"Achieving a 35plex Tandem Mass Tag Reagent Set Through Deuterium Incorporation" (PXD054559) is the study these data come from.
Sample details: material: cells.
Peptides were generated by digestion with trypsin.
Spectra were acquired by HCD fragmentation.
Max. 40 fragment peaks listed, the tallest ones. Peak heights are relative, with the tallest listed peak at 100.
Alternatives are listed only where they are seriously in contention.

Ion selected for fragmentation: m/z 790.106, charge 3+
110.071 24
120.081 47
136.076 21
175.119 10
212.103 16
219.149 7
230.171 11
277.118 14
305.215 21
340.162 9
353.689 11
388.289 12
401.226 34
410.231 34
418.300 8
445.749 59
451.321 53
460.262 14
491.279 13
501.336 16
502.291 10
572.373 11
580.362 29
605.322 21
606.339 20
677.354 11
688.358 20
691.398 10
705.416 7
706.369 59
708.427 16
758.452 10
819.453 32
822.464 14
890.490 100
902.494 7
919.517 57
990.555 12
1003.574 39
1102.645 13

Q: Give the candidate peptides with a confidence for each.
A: (+304.21)-NADTLALVFEAPNQEK(+304.21) (confidence 0.99)

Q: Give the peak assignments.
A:
890.490 → b6
706.369 → b4
919.517 → y5
451.321 → y1
120.081 → imm(F)
1003.574 → b7
819.453 → b5
580.362 → y2
305.215 → tag ion
605.322 → b3
688.358 → b4-H2O
212.103 → int PN
708.427 → y3
822.464 → y4
460.262 → y5 2+
277.118 → int FE
1102.645 → b8
990.555 → y6
691.398 → y3-NH3
340.162 → int PNQ
902.494 → y5-NH3

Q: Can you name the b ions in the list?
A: b3, b4, b5, b6, b7 and b8.

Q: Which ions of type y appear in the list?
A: y1, y2, y3, y4, y5 and y6.

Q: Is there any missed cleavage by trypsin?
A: The peptide contains none.

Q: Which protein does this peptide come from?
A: Proliferating cell nuclear antigen (PCNA, P12004), residues 95 to 110.